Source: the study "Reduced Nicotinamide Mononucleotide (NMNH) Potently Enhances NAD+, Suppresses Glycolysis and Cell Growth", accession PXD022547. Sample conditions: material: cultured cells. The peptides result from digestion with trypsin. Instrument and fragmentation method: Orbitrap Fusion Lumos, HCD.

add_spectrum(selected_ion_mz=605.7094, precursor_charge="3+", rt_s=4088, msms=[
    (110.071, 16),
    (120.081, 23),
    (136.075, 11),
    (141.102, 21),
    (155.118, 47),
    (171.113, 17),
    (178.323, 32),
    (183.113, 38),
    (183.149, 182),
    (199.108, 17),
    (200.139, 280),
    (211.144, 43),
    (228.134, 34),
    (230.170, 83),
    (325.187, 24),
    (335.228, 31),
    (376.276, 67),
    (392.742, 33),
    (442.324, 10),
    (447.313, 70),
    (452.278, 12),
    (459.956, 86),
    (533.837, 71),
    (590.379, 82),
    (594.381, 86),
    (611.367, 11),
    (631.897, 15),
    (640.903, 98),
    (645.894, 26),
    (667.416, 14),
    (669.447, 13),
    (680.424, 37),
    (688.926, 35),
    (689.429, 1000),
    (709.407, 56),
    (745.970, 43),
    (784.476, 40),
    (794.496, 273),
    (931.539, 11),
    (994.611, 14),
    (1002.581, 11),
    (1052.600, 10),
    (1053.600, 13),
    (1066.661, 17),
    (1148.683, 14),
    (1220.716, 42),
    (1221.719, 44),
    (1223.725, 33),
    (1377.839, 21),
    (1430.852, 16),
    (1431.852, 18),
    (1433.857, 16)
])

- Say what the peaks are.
  376.28 y1 +K[TMT6plex], 447.31 y2 +A, 594.38 y3 +F, 709.41 y4 +D, 1066.66 y5 +K[TMT6plex], 533.84 y5^2, 590.38 y6^2 +L, 640.90 y7^2 +T, 1377.84 y8 +P, 689.43 y8^2, 745.97 y9^2 +I, 794.50 y10^2 +P, 228.13 b2 +NI, 325.19 b3 +P, 631.90 y7-H2O^2, 680.42 y8-H2O^2, 200.14 a2, 171.11 internal PT-CO, 183.15 internal IP-CO, 199.11 internal PT, 211.14 internal IP, 669.45 internal PTLK[TMT6plex], 784.48 internal PTLK[TMT6plex]D, 931.54 internal PTLK[TMT6plex]DF, 120.08 imm F, 230.17 intact tag

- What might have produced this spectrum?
  NIPIPTLK[TMT6plex]DFAK[TMT6plex]
Estimated probability: 99%
Next best: none